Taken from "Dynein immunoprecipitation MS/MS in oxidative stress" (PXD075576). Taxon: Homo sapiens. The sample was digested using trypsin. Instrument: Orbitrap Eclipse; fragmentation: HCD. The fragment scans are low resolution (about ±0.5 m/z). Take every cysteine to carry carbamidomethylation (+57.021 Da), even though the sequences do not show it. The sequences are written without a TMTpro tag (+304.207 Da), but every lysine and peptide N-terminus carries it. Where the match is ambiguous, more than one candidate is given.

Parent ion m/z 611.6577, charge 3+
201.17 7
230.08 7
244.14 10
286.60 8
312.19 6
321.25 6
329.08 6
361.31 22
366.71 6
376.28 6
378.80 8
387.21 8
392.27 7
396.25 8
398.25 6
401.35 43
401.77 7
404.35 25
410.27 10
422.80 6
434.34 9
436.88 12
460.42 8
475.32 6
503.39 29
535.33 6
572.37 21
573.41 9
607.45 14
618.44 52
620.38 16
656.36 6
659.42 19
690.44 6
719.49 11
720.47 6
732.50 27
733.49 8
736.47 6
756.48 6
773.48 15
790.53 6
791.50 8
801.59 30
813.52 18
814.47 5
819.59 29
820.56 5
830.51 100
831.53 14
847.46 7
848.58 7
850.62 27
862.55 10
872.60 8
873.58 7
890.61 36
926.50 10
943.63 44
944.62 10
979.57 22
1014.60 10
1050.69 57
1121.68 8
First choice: VVDNSALGNSPYHR
Confidence in the match: 99%
Chemical formula: C73[13C]7H126N22[15N]2O25; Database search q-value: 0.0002; Protein match: Large ribosomal subunit protein uL14m (MRPL14, Q6P1L8); Taxon: Homo sapiens
Fragment ions: 830.51 y_7, 618.44 b_3, 943.63 y_8, 890.61 b_6, 801.59 b_5-18, 503.39 b_2, 819.59 b_5, 732.50 b_4, 404.35 b_1, 572.37 y_4, 659.42 y_5, 773.48 y_6, 831.53 y_7+i, 944.62 y_8+i, 862.55 a_6, 926.50 y_8-17, 1014.60 y_9, 410.27 b_5^2, 573.41 y_4+i, 733.49 b_4+i, 791.50 a_5, 387.21 y_6^2, 872.60 b_6-18, 312.19 y_2, 475.32 y_3, 376.28 a_1, 756.48 y_6-17, 820.56 b_5+i